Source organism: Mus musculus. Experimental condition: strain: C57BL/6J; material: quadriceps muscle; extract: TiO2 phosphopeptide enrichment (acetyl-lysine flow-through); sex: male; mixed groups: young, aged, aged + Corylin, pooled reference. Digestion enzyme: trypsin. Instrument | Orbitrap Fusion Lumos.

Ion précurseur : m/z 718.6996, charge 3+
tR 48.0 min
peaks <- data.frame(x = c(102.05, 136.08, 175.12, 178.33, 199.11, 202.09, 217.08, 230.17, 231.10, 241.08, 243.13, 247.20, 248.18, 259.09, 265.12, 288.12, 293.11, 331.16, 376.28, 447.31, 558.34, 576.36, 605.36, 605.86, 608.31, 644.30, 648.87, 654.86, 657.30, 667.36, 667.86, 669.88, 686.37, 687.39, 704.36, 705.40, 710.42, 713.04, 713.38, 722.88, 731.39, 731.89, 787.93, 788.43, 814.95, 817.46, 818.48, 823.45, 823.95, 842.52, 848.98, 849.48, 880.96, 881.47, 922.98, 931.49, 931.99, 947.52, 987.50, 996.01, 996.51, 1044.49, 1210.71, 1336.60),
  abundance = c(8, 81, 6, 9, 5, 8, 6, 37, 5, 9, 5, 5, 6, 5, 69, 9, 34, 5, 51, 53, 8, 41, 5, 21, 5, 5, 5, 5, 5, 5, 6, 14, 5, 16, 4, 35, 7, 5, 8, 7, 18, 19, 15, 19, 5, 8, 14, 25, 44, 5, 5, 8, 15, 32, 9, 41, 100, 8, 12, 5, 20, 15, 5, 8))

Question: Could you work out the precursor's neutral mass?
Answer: The calculation (m/z − 1.00728) × 3 returns 2153.077 Da.

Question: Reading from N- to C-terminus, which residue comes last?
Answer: The residue is lysine (K).

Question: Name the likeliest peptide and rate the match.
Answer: YETDAIQRTEELEEAK(+229.16) [99%]

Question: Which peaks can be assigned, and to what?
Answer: immonium E 102.05, immonium Y 136.08, TD internal 217.08, tag ion 230.17, ET internal 231.10, EE-H2O internal 241.08, EL internal 243.13, EE internal 259.09, a2 265.12, TDA internal 288.12, b2 293.11, y1 376.28, y2 447.31, y3-H2O 558.34, y3 576.36, y9^2 667.36, y9^2 M+1 667.86, y4-H2O 687.39, y4 705.40, y10-NH3^2 722.88, y10^2 731.39, y10^2 M+1 731.89, y11^2 787.93, y11^2 M+1 788.43, y12-NH3^2 814.95, y5 818.48, y12^2 823.45, y12^2 M+1 823.95, y13^2 880.96, y13^2 M+1 881.47, y14-NH3^2 922.98, y14^2 931.49, y6 947.52, y15-NH3^2 987.50, y15^2 996.01, b11 1336.60